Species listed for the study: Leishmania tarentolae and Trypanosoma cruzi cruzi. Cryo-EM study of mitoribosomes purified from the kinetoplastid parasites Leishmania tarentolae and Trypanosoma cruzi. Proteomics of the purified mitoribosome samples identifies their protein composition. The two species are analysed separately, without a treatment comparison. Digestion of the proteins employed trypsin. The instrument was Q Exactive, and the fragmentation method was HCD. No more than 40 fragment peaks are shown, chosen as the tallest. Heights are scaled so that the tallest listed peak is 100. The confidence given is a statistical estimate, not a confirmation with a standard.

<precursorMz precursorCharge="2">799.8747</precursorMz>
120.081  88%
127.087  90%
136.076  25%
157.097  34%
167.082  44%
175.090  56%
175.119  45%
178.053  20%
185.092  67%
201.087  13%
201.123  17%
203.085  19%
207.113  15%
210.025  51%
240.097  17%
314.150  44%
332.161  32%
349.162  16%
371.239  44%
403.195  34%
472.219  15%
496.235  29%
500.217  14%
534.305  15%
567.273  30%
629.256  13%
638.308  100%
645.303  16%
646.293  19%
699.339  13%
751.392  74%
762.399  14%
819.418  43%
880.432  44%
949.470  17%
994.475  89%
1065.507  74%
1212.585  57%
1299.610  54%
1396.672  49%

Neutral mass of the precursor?
1597.735 Da; that is (m/z − 1.00728) times 2.

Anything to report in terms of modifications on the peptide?
No modifications to list.

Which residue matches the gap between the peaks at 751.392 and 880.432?
Taking the difference yields 129.040, in agreement with glutamate (E), residue mass 129.043.

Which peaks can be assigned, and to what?
  175.119 y1
  349.162 y3
  496.235 y4
  567.273 y5
  638.308 y6
  751.392 y7
  880.432 y8
  994.475 y9
  1065.507 y10
  1212.585 y11
  1299.610 y12
  1396.672 y13
  203.085 b2
  175.090 a2
  157.097 PS-CO internal
  167.082 PS-H2O internal
  185.092 PS internal
  314.150 PSF-H2O internal
  332.161 PSF internal
  403.195 PSFA internal
  120.081 imm F

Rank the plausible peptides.
1) AMPSFANEIAAFACR | confident, 99%

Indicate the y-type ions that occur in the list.
y1, y3, y4, y5, y6, y7, y8, y9, y10, y11, y12 and y13.